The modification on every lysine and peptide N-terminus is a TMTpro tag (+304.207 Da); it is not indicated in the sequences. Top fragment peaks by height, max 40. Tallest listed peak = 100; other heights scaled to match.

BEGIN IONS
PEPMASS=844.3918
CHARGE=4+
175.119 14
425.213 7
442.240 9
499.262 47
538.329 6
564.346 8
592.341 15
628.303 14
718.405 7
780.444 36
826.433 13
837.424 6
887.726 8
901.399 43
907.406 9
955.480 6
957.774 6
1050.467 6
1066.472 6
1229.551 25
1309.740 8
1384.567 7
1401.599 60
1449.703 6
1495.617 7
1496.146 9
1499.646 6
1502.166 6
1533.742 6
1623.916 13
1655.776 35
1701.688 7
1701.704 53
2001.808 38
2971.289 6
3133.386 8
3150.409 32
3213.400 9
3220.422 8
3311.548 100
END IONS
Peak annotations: 175.119: y1, 442.240: y4, 499.262: y5, 628.303: y6, 901.399: y9, 1229.551: y12, 1401.599: y14, 1701.704: y17, 2001.808: y20, 837.424: b10(2+), 425.213: y4-NH3, 1384.567: y14-NH3, 592.341: b3-CH4SO, 1309.740: b7-CH4SO, 718.405: P[Oxidation]GKD internal
Proposed sequence: M[Oxidation]GFP[Oxidation]GKDGQDGQDGDRGDSGEEGPP[Oxidation]GR, 35%; alternatively another sequence or form, 65%

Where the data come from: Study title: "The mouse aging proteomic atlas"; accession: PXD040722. Sample origin: Mus musculus. Sample conditions: strain: C57BL/6J; genotype: wild type; mixed in run: ages 6, 15, 24 and 30 months. The digest was prepared with trypsin. The mass spectrometer was Orbitrap Fusion Lumos.